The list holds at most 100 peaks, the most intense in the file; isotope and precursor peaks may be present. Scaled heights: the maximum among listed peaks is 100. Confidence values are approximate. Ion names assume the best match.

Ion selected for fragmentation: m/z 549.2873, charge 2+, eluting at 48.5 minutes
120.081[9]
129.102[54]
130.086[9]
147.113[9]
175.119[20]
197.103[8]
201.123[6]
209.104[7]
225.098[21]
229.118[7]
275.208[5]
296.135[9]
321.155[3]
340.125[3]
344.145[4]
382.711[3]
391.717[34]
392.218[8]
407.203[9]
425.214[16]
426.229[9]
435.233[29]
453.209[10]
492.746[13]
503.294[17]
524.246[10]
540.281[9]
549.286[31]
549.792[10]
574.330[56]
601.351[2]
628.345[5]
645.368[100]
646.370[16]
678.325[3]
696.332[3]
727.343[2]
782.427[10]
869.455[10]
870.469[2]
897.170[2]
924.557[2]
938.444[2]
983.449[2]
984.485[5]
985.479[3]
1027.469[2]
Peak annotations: 175.119 y1+, 503.294 y4+, 574.330 y5+, 645.368 y6+, 782.427 y7+, 391.717 y7++, 869.455 y8+, 435.233 y8++, 984.485 y9+, 492.746 y9++, 229.118 b2+, 453.209 b4+, 524.246 b5+, 696.332 b7+, 628.345 y6-NH3+, 382.711 y7-H2O++, 426.229 y8-H2O++, 678.325 b7-H2O+, 201.123 a2+, 425.214 a4+, 540.281 precursor-H2O++, 549.286 precursor++, 197.103 int. SH-CO, 209.104 int. HA, 225.098 int. SH, 296.135 int. SHA, 340.125 int. DSH, 392.218 y7++ M+1, 549.792 precursor++ M+1, 646.370 y6+ M+1, 985.479 y9+ M+1
Leading candidate: LDSHAATLNR, 99%
PTMs: none
Molecular formula: C45H76N16O16
Share of listed intensity explained: 81%
Bonds covered: 8 of 9
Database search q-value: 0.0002
Protein's organism: Homo sapiens
Termini: one end was not made by the enzyme
Order not fixed by the main ion series: L8-N9

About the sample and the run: The biological source of the sample is Homo sapiens. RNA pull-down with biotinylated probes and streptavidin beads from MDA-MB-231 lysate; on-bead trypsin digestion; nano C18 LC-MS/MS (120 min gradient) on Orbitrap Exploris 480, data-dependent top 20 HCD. Experimental condition: strain: MDA-MB-231; material: cell lysate; extract: RNA pull-down with biotinylated antisense probe, on-bead tryptic digest. Protease: trypsin. Instrument used: Orbitrap Exploris 480. Fragmentation used: HCD.